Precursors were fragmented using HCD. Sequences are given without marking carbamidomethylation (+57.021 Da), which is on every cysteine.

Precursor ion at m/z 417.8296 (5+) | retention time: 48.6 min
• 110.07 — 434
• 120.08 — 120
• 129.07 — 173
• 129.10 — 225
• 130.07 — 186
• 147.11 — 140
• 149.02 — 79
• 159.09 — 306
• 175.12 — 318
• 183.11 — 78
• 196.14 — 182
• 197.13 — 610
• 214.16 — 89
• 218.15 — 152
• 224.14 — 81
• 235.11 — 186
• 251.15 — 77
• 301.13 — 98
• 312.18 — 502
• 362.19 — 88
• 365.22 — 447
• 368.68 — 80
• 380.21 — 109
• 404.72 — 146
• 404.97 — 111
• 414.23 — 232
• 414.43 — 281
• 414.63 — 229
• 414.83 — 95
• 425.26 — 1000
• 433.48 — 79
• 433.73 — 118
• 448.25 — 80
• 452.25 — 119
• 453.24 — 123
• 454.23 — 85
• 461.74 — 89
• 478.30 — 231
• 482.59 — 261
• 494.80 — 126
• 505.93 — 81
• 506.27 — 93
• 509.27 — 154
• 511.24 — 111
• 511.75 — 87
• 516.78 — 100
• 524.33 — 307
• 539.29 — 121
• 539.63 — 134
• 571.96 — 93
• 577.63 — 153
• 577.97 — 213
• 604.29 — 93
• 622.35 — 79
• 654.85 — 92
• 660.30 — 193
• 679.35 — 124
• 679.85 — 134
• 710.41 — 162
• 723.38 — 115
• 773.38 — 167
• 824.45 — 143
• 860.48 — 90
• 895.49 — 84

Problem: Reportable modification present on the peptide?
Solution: Modifications to report: none.

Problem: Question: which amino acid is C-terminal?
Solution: Arginine, written R.

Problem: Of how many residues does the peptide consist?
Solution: The peptide has 17 residues.

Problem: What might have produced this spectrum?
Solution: QILDGIHYLHANWVLHR [near certain, 99%]

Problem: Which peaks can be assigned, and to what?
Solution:
m/z 425.26: y3
m/z 312.18: y2
m/z 110.07: imm. H
m/z 175.12: y1
m/z 524.33: y4
m/z 159.09: imm. W
m/z 414.43: precursor-NH3⁵⁺
m/z 482.59: y11³⁺
m/z 414.23: precursor-H2O⁵⁺
m/z 414.63: precursor-NH3⁵⁺+i
m/z 577.97: y14³⁺+i
m/z 710.41: y5
m/z 509.27: b5-H2O
m/z 577.63: y14³⁺
m/z 824.45: y6
m/z 539.63: y13³⁺+i
m/z 679.85: b12-H2O²⁺+i
m/z 679.35: b12-H2O²⁺
m/z 539.29: y13³⁺
m/z 452.25: b4-H2O
m/z 723.38: y11²⁺
m/z 380.21: b7-H2O²⁺
m/z 516.78: y8²⁺
m/z 301.13: HY internal
m/z 414.83: precursor-NH3⁵⁺+2i
m/z 654.85: y10²⁺
m/z 461.74: b8-H2O²⁺
m/z 214.16: a2
m/z 895.49: y7
m/z 224.14: b2-H2O
m/z 448.25: y7²⁺
m/z 251.15: IH internal

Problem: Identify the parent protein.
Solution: Cyclin-dependent kinase 8 (CDK8, P49336), residues 134 to 150; number of other genes with the same peptide: 1.